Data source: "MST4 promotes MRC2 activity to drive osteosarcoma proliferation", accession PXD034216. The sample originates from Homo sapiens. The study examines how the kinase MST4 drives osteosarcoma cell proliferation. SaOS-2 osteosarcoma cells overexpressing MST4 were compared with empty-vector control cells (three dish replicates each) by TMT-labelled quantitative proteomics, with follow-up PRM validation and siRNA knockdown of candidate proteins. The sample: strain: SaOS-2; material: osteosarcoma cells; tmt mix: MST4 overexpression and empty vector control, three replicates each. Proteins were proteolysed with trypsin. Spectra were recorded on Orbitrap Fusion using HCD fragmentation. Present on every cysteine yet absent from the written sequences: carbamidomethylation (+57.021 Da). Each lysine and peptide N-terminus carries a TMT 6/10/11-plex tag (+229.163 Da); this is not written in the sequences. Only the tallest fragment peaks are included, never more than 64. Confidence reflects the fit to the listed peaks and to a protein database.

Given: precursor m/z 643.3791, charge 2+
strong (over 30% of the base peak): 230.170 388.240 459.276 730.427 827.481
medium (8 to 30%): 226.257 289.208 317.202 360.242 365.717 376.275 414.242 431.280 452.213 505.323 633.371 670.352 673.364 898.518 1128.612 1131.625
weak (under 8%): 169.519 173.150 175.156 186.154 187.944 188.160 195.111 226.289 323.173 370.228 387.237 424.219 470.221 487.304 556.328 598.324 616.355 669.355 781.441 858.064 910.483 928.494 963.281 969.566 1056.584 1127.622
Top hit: SAAPPQEK
Probability correct: 99%
Close rivals: none found
Formula: C51[13C]8H98N12[15N]2O17 | Calculated monoisotopic mass: 1284.7443 Da | Precursor error: -0.5 ppm | Matched intensity: 77% | Bond coverage: 7 of 7 | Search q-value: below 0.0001 | Neutral mass: 1284.744 Da | Order taken from the database: none
Identified fragments: 195.111: int. PP; 230.170: intact tag; 289.208: a1; 317.202: b1; 323.173: int. PPQ; 360.242: a2; 365.717: y4++; 370.228: b2-H2O; 376.275: y1; 388.240: b2; 414.242: y5++; 431.280: a3; 452.213: int. PPQE; 459.276: b3; 487.304: y2-H2O; 505.323: y2; 556.328: b4; 616.355: y3-NH3; 633.371: y3; 730.427: y4; 781.441: b6; 827.481: y5; 898.518: y6; 910.483: b7